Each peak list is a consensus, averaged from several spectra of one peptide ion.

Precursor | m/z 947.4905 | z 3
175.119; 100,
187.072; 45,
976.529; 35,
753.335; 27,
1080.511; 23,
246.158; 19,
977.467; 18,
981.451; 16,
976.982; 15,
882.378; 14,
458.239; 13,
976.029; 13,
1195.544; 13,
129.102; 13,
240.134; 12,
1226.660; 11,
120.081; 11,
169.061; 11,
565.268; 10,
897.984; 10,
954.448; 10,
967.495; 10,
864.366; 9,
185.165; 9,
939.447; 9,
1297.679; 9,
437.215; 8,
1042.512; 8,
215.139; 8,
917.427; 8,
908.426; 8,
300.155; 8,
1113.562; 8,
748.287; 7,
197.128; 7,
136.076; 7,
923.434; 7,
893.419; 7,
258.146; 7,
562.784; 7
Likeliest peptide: M[Oxidation]LRDSLRELGLDQAIAEAAEAIPDAR
ID confidence: 0.90
Close rivals: n/a
Chemical formula: C119H202N36O42S
Bond coverage: 7 of 25
Source protein: Protein phosphatase CheZ (cheZ, P0A9H9)
Position in protein: 27-52
Identified fragments:
* 175.12 = y(1)
* 246.16 = y(2)
* 458.24 = y(4)
* 1226.66 = y(12)
* 1297.68 = y(13)
* 1042.51 = y(10)
* 300.16 = int ELG
* 1113.56 = y(11)
* 197.13 = b(2)-CH4SO

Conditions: Organism of origin: Escherichia coli. For these spectra the fragmentation method was HCD.